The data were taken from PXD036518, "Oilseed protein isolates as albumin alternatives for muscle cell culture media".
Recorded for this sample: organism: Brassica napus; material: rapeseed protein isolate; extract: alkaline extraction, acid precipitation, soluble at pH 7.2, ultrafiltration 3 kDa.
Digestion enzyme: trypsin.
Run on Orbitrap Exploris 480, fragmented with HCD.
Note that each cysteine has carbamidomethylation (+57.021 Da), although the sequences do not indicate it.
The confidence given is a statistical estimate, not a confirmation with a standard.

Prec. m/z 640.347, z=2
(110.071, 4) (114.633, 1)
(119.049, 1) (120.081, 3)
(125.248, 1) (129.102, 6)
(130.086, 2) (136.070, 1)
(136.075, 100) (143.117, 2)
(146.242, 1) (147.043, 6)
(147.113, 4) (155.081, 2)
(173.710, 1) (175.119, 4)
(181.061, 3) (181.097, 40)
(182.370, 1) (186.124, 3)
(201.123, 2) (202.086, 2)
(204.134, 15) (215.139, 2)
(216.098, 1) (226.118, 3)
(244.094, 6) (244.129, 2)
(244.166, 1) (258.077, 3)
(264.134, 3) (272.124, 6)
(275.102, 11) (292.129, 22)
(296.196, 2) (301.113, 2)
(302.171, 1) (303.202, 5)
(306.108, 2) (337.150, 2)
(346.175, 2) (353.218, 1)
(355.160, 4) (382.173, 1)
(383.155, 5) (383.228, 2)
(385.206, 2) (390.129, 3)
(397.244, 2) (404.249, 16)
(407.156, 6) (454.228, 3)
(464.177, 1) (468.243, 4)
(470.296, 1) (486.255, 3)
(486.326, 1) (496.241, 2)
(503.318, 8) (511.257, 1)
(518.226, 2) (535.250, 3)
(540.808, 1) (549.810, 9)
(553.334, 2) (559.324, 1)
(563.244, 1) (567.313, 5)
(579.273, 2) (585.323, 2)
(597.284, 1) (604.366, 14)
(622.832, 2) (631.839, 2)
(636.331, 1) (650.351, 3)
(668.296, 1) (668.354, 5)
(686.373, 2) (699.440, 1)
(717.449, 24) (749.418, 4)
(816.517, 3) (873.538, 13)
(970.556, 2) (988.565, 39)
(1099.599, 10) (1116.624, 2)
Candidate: YQDGVLTVTVGK
Conf.: near certain, 99%
Competing matches: none in contention
Modifications: none
Formula: C57H94N14O19
Intensity explained: 69%
Bonds covered: 11 of 11
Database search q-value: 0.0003
Measured neutral mass: 1278.679 Da
Annotation:
- 147.113: y1
- 204.134: y2
- 303.202: y3
- 404.249: y4
- 503.318: y5
- 604.366: y6
- 717.449: y7
- 816.517: y8
- 873.538: y9
- 988.565: y10
- 1116.624: y11
- 292.129: b2
- 407.156: b3
- 464.177: b4
- 563.244: b5
- 129.102: y1-H2O
- 130.086: y1-NH3
- 186.124: y2-H2O
- 699.440: y7-H2O
- 970.556: y10-H2O
- 1099.599: y11-NH3
- 549.810: y11-H2O²⁺
- 275.102: b2-NH3
- 390.129: b3-NH3
- 264.134: a2
- 535.250: a5
- 631.839: p-NH3²⁺
- 201.123: internal-TV
- 215.139: internal-LT
- 216.098: internal-QD-CO
- 244.094: internal-QD
- 272.124: internal-DGV
- 301.113: internal-QDG
- 302.171: internal-TVT
- 385.206: internal-DGVL
- 136.075: immonium Y